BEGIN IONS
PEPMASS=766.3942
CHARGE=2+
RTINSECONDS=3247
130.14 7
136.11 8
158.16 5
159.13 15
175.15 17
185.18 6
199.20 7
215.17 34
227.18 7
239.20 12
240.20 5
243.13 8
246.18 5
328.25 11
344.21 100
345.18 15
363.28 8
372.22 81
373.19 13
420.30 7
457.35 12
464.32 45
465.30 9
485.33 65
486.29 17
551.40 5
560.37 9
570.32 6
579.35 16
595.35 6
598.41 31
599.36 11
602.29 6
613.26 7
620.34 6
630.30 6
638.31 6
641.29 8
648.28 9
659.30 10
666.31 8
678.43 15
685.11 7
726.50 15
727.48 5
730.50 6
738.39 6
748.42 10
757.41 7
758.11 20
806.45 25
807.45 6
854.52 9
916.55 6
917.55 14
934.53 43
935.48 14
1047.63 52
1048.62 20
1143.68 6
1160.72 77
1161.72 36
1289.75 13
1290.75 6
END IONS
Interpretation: M[+15.9949]QPFGQTQLVPNR
Reliability: possible, 50%
Alternatives: GVGRSRIGAGEGMER (unlikely, 15%)
More than one peptide fits the precursor and some of the fragments.
Peak assignments for the first candidate: y1 = 175.15, y4 = 485.33, y5 = 598.41, y6 = 726.50, b3 = 373.19, b7 = 806.45, b8 = 934.53, b9 = 1047.63, y1-NH3 = 158.16, b5-NH3 = 560.37, b8-H2O = 916.55, p-H2O^2 = 757.41, y4 iso1 = 486.29, y5 iso1 = 599.36, y6 iso1 = 727.48, b7 iso1 = 807.45, b8 iso1 = 935.48, b9 iso1 = 1048.62

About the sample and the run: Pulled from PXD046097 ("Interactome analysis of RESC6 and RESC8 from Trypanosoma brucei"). Organism: Trypanosoma brucei. Experimental condition: strain: procyclic form 29-13; material: mitochondrial extract; extract: streptavidin pulldown of biotinylated proteins; genotype: RESC6-TurboID, RESC14 RNAi. Cleaved with trypsin. Fragment spectra were generated by HCD and measured on Orbitrap Fusion Lumos. The fragment scans are low resolution (about ±0.5 m/z).